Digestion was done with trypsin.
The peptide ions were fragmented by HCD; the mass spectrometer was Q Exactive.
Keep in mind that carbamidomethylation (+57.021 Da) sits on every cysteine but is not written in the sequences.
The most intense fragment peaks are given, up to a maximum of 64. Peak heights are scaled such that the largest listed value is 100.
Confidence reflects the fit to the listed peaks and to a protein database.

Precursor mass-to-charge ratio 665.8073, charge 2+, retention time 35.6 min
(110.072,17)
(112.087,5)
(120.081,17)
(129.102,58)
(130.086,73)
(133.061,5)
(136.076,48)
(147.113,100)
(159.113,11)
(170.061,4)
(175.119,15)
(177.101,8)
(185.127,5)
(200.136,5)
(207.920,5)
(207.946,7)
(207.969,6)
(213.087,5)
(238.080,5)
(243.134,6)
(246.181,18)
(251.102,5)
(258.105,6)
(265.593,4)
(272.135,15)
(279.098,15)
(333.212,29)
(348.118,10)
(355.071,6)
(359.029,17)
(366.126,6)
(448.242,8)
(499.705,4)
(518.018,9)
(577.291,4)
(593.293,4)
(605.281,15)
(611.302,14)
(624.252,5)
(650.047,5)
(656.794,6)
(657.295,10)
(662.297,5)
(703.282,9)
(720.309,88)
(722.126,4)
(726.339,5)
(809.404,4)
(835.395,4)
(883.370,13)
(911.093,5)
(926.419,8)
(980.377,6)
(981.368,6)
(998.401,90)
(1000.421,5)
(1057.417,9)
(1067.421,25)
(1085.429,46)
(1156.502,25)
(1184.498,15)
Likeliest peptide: RDWFDYDSVK (99%)
Molecular formula: C61H83N15O19
Monoisotopic mass: 1329.5990 Da
Error: +0.8 ppm
Explained intensity: 79%
Backbone bonds with an ion: 7 of 9
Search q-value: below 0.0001
Precursor neutral mass: 1329.600 Da
Peak identities: {"112.09": "imm R-NH3", "120.08": "imm F", "129.10": "y1-H2O", "130.09": "y1-NH3", "136.08": "imm Y", "147.11": "y1", "246.18": "y2", "251.10": "int DY-CO", "272.14": "b2", "279.10": "int DY", "333.21": "y3", "348.12": "int YDS-H2O", "366.13": "int YDS", "448.24": "y4", "499.71": "b7 2+", "577.29": "a4", "593.29": "y5-H2O", "605.28": "b4", "611.30": "y5", "656.79": "prec-H2O 2+", "657.30": "prec-NH3 2+", "703.28": "b5-NH3", "720.31": "b5", "883.37": "b6", "981.37": "b7-NH3", "998.40": "b7", "1067.42": "b8-H2O", "1085.43": "b8", "1156.50": "y9-H2O", "1184.50": "b9"}